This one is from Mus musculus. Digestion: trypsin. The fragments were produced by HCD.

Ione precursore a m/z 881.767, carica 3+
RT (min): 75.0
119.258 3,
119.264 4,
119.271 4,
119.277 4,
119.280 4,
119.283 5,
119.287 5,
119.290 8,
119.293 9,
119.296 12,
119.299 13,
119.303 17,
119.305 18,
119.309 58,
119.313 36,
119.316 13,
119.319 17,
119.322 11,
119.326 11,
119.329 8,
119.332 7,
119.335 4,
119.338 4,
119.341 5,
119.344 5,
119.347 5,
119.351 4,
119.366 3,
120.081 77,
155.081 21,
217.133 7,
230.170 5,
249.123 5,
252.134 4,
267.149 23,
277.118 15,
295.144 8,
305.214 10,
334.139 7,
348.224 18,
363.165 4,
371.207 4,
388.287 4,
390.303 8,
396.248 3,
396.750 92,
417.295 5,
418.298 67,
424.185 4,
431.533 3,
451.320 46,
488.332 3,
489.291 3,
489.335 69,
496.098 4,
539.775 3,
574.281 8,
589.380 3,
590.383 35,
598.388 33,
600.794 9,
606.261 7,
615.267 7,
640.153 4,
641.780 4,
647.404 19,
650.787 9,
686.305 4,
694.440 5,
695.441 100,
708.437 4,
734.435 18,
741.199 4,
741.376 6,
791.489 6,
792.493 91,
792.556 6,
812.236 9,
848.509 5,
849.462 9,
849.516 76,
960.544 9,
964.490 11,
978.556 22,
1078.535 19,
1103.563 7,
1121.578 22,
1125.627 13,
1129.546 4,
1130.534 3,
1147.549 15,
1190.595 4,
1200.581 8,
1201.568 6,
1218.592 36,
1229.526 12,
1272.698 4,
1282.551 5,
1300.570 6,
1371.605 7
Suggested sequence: (+304.21)-LATGSDDNC(+47.98)AAFFEGPPFK(+304.21)
Match probability: 0.90
PTMs: a TMTpro tag on the N-terminus, trioxidation on C9 and a TMTpro tag on K19
Molecular formula: C105[13C]14H177N23[15N]4O38S
Theoretical neutral mass: 2642.2820 Da
Bond coverage: 18 of 18
Protein match: WD repeat-containing protein 1 (Wdr1, O88342)
Protein positions: 162-180
Species: Mus musculus
Precursor neutral mass: 2642.279 Da
Peaks accounted for: 120.081 (imm F) | 155.081 (internal GP) | 249.123 (internal FE-CO) | 252.134 (internal GPP) | 267.149 (internal FF-CO) | 277.118 (internal FE) | 295.144 (internal FF) | 305.214 (whole tag) | 334.139 (internal FEG) | 348.224 (y3++) | 390.303 (a1+) | 396.750 (y4++) | 418.298 (b1+) | 424.185 (internal FFE) | 451.320 (y1+) | 489.335 (b2+) | 496.098 (internal DDNC(+47.98)) | 590.383 (b3+) | 598.388 (y2+) | 647.404 (b4+) | 695.441 (y3+) | 734.435 (b5+) | 792.493 (y4+) | 849.462 (b6+) | 849.516 (y5+) | 960.544 (y6-H2O+) | 964.490 (b7+) | 978.556 (y6+) | 1078.535 (b8+) | 1125.627 (y7+) | 1229.526 (b9+) | 1272.698 (y8+) | 1282.551 (b10-H2O+) | 1300.570 (b10+) | 1371.605 (b11+)